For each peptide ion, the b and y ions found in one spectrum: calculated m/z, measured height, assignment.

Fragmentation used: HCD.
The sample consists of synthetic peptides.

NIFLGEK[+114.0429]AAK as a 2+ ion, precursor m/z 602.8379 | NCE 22
147.113|50 <y1>
218.150|40 <y2>
228.134|490 <b2>
289.187|30 <y3>
375.203|370 <b3>
415.740|10 <y7^2>
488.287|130 <b4>
489.274|360 <y8^2>
531.325|40 <y4>
545.308|20 <b5>
545.816|110 <y9^2>
660.367|50 <y5>
674.351|20 <b6>
717.389|569 <y6>
830.473|400 <y7>
916.489|20 <b7>
977.541|999 <y8>
987.526|30 <b8>
1058.563|40 <b9>

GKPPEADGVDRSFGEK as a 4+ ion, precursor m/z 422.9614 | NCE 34
147.113|999 <y1>
186.124|509 <b2>
276.155|70 <y2>
283.176|230 <b3>
333.177|200 <y3>
362.193|180 <y6^2>
380.229|90 <b4>
419.706|330 <y7^2>
469.241|140 <y8^2>
480.245|210 <y4>
497.751|749 <y9^2>
509.272|270 <b5>
555.265|390 <y10^2>
590.783|260 <y11^2>
655.305|200 <y12^2>
703.831|200 <y13^2>
723.378|90 <y6>
838.405|180 <y7>
994.495|130 <y9>
1180.559|60 <y11>

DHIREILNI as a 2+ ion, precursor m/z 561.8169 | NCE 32
132.102|190 <y1>
246.145|410 <y2>
253.093|819 <b2>
261.643|20 <b4^2>
326.164|509 <b5^2>
359.229|40 <y3>
366.177|130 <b3>
382.706|799 <b6^2>
439.248|579 <b7^2>
496.270|380 <b8^2>
504.303|50 <y8^2>
522.278|90 <b4>
651.321|430 <b5>
757.457|240 <y6>
764.405|789 <b6>
870.541|360 <y7>
877.489|999 <b7>
991.532|430 <b8>

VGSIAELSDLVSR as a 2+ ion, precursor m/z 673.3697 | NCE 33
157.097|180 <b2>
175.119|80 <y1>
244.129|470 <b3>
262.151|160 <y2>
357.213|50 <b4>
361.219|100 <y3>
428.250|40 <b5>
474.303|270 <y4>
557.293|40 <b6>
589.330|160 <y5>
670.377|20 <b7>
676.362|619 <y6>
789.446|539 <y7>
918.489|609 <y8>
989.526|999 <y9>
1102.610|70 <y10>
1189.642|40 <y11>
1246.664|80 <y12>

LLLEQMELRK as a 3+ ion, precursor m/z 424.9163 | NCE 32
147.113|400 <y1>
208.653|40 <y3^2>
227.175|659 <b2>
303.214|180 <y2>
402.723|210 <y6^2>
416.298|549 <y3>
467.245|330 <y7^2>
469.302|40 <b4>
523.787|529 <y8^2>
545.341|599 <y4>
580.329|200 <y9^2>
676.381|949 <y5>
804.440|999 <y6>
933.482|749 <y7>
1046.566|60 <y8>

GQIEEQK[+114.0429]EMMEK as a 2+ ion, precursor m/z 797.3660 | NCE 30
147.113|120 <y1>
186.087|999 <b2>
276.155|140 <y2>
299.171|200 <b3>
407.196|210 <y3>
428.214|60 <b4>
538.236|170 <y4>
557.257|50 <b5>
583.763|30 <y8^2>
648.284|70 <y9^2>
667.279|200 <y5>
685.315|30 <b6>
704.826|170 <y10^2>
768.855|30 <y11^2>
909.417|250 <y6>
927.453|30 <b7>
1037.475|220 <y7>
1056.496|30 <b8>
1166.518|390 <y8>
1187.536|30 <b9>
1295.561|519 <y9>
1318.577|30 <b10>
1408.645|200 <y10>

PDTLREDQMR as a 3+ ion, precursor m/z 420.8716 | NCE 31
175.119|100 <y1>
213.087|50 <b2>
306.159|10 <y2>
414.198|10 <b7^2>
417.698|20 <y6^2>
434.218|100 <y3>
474.240|50 <y7^2>
524.764|430 <y8^2>
549.245|20 <y4>
582.277|999 <y9^2>
678.288|30 <y5>

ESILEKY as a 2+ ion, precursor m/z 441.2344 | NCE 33
182.081|190 <y1>
217.082|120 <b2>
276.655|50 <y4^2>
310.176|999 <y2>
330.166|20 <b3>
333.197|30 <y5^2>
439.219|430 <y3>
443.250|20 <b4>
552.303|679 <y4>
665.387|130 <y5>
752.419|40 <y6>

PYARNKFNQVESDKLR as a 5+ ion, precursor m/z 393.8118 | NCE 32
175.119|549 <y1>
208.653|130 <y3^2>
244.634|20 <b4^2>
261.123|70 <b2>
266.166|70 <y4^2>
288.203|999 <y2>
301.656|40 <b5^2>
309.682|280 <y5^2>
331.175|30 <b8^3>
365.703|260 <b6^2>
373.861|20 <b9^3>
374.203|170 <y6^2>
416.298|500 <y3>
423.738|130 <y7^2>
439.238|220 <b7^2>
449.898|10 <b11^3>
455.249|20 <y11^3>
488.262|80 <b4>
496.259|100 <b8^2>
531.325|190 <y4>
544.788|40 <y9^2>
545.297|40 <y13^3>
560.288|60 <b9^2>
568.976|40 <y14^3>
602.305|60 <b5>
609.823|30 <b10^2>
618.357|390 <y5>
730.399|70 <b6>
747.400|250 <y6>
846.468|50 <y7>
877.468|40 <b7>

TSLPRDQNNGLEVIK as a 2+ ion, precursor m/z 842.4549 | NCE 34
147.113|799 <y1>
189.087|90 <b2>
260.197|659 <y2>
359.265|120 <y3>
488.308|180 <y4>
542.263|370 <b10^2>
598.805|190 <b11^2>
658.413|60 <y6>
663.326|350 <b12^2>
691.873|190 <y12^2>
798.410|90 <b7>
1026.496|80 <b9>
1083.518|400 <b10>
1196.602|320 <b11>
1325.644|999 <b12>
1424.713|490 <b13>
1537.797|80 <b14>

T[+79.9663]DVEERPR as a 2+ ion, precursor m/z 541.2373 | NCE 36
175.119|150 <y1>
272.172|220 <y2>
279.161|300 <y4^2>
393.217|999 <y6^2>
428.273|80 <y3>
450.730|340 <y7^2>
557.315|70 <y4>
686.358|130 <y5>